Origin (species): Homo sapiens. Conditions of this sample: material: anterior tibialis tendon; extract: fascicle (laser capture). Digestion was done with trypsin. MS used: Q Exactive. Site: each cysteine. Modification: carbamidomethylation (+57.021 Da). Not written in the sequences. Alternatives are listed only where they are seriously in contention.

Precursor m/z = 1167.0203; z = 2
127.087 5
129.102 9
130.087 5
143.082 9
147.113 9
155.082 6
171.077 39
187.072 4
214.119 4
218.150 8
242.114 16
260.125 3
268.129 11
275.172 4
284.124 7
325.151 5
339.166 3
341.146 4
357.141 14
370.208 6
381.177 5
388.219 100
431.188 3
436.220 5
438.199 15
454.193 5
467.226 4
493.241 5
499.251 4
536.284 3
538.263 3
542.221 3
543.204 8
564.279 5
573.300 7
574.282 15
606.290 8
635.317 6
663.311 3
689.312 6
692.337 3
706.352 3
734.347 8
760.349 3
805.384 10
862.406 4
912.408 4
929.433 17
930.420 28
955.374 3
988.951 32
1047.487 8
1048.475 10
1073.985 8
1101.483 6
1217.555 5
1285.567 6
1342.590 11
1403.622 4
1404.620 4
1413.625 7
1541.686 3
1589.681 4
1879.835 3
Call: QQPPHGGGGGGGGGGGAAMDPASSGPSK (prob. 0.60); another sequence or form (prob. 0.40)
Measured neutral mass: 2332.026 Da
Fragment annotation: y4 = 388.22, b11 = 930.42, int(SGP) = 242.11, y1 = 147.11, y1-H2O = 129.10, y11 = 1047.49, int(DPA) = 284.12, b14 = 1101.48, y4-H2O = 370.21, y1-NH3 = 130.09, b11-H2O = 912.41, y17 M+1 = 1404.62, y17 = 1403.62